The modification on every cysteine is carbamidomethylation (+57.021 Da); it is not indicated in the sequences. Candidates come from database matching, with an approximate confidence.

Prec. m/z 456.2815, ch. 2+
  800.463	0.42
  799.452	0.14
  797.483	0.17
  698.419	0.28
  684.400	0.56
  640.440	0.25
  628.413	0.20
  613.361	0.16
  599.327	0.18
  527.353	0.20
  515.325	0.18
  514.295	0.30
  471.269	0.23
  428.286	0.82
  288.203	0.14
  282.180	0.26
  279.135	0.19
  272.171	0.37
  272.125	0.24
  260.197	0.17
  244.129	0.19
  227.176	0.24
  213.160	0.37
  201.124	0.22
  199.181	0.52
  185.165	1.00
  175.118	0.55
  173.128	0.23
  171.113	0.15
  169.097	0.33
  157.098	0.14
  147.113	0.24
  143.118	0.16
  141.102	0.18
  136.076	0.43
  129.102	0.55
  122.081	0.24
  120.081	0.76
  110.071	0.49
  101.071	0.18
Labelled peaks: 147.113: y1, 260.197: y2, 428.286: y4, 527.353: y5, 640.440: y6, 272.125: b3, 129.102: y1-H2O, 244.129: a3
Proposed sequence: DGVIVPALK (confidence 99%)
Modifications: none; Share of listed intensity explained: 21%; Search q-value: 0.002; Organism: Cupriavidus metallidurans; Residues the ladder does not order: D1-V3, P6-A7

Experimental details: The sample was taken from Cupriavidus metallidurans CH34. For digestion, trypsin was used. Acquisition: HCD on Orbitrap Exploris 480.